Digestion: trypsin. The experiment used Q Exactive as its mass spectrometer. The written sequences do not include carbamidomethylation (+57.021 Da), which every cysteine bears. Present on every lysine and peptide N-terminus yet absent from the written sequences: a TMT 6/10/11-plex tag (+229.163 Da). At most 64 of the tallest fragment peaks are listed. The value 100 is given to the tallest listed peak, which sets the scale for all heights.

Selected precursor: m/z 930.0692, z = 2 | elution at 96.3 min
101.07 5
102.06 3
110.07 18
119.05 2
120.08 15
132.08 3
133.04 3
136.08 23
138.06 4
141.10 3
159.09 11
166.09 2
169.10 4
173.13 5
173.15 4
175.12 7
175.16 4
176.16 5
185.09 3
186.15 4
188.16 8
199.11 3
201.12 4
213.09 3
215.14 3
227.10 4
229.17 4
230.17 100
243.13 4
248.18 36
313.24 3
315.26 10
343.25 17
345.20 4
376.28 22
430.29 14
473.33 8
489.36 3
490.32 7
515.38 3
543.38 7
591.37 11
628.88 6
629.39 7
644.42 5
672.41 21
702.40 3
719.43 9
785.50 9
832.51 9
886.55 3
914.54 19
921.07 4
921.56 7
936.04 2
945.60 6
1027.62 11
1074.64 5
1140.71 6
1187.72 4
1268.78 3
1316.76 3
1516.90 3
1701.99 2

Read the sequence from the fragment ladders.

The precursor ion (m/z 930.0692, charge 2+) has a neutral mass of 1858.124 Da.

y series (read from the C-terminus; start 19.018, water plus a proton):
y1 376.28: +357.26 = K(+229.16)
y2 490.32: +114.04 = N
y3 591.37: +101.05 = T
y4 719.43: +128.06 = Q
y5 832.51: +113.08 = L/I
y6 945.60: +113.09 = L/I
y7 1074.64: +129.04 = E
y8 1187.72: +113.08 = L/I
y9 1316.76: +129.04 = E
The whole peptide (MH+) lies 542.37 above the last y ion, matching residues left unassigned

Reading from the N-terminal end, the b series starts at a proton (1.007):
b1 343.25: +342.24 = L/I with the terminal +229.16
b2 430.29: +87.04 = S
b3 543.38: +113.09 = L/I
b4 672.41: +129.03 = E
b5 785.50: +113.09 = L/I
b6 914.54: +129.04 = E
b7 1027.62: +113.08 = L/I
b8 1140.71: +113.09 = L/I
b9 1268.78: +128.07 = Q
From: last b ion; to: whole peptide (MH+ - H2O); difference: 572.34 = residues left unassigned

The matching peptide is LSLEIEILQTNK; 1858.118 Da is its calculated mass. Telling L from I takes more than these masses.

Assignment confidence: secure, 99%
Ions assigned: 376.28 -> y1, 490.32 -> y2, 591.37 -> y3, 719.43 -> y4, 832.51 -> y5, 945.60 -> y6, 1074.64 -> y7, 1187.72 -> y8, 1316.76 -> y9, 343.25 -> b1, 430.29 -> b2, 543.38 -> b3, 672.41 -> b4, 785.50 -> b5, 914.54 -> b6, 1027.62 -> b7, 1140.71 -> b8, 1268.78 -> b9, 702.40 -> y4-NH3, 315.26 -> a1, 644.42 -> a4, 921.07 -> precursor-H2O²⁺, 921.56 -> precursor-NH3²⁺, 101.07 -> immonium Q, 102.06 -> immonium E, 230.17 -> whole tag